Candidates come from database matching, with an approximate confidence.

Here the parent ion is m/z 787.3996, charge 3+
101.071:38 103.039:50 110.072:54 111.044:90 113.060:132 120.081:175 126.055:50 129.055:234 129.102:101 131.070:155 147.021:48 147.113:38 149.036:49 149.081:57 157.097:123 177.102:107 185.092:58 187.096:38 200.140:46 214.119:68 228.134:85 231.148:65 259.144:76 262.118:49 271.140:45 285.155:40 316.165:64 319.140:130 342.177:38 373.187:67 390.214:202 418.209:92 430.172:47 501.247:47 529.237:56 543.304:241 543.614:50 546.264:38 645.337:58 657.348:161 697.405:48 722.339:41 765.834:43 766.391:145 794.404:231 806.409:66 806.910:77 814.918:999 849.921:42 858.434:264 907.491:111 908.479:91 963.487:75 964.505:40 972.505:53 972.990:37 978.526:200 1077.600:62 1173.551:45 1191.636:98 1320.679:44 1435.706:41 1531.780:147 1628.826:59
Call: GFGGVQVSPPNENVAIYN[Deamidated]PFRP
Est. probability: 90%
Not ruled out: -
Mods: deamidation on N18; Molecular formula: C108H158N28O32; Mass error: +7.3 ppm; From protein: Pancreatic alpha-amylase (AMY2A, P04746); Protein's organism: Homo sapiens; Residues whose order the peaks leave open: G1-G3, P10-N11, N18-P22
Assigned peaks: {"101.071": "imm. Q", "120.081": "imm. F", "177.102": "a2", "185.092": "int SP", "262.118": "b3", "316.165": "y5^2", "319.140": "b4", "418.209": "b5", "529.237": "b6-17", "546.264": "b6", "645.337": "b7", "766.391": "y13^2", "794.404": "y6", "806.409": "y14-17^2", "806.910": "y14-17^2 isotope", "814.918": "y14^2", "849.921": "y15-17^2", "858.434": "y15^2", "907.491": "y7", "908.479": "b10-18", "963.487": "y17-17^2", "978.526": "y8", "1077.600": "y9", "1191.636": "y10", "1320.679": "y11", "1435.706": "b15-18", "1531.780": "y13", "1628.826": "y14"}

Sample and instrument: Sample source (organism): Homo sapiens. Experimental condition: material: high density lipoprotein (HDL) particles; clinical group: chronic heart failure, NYHA class IIIb; fraction: SCX salt step 500 mM; method: 2D SCX/RP LC-MS/MS, Q Exactive. Acquired with HCD fragmentation.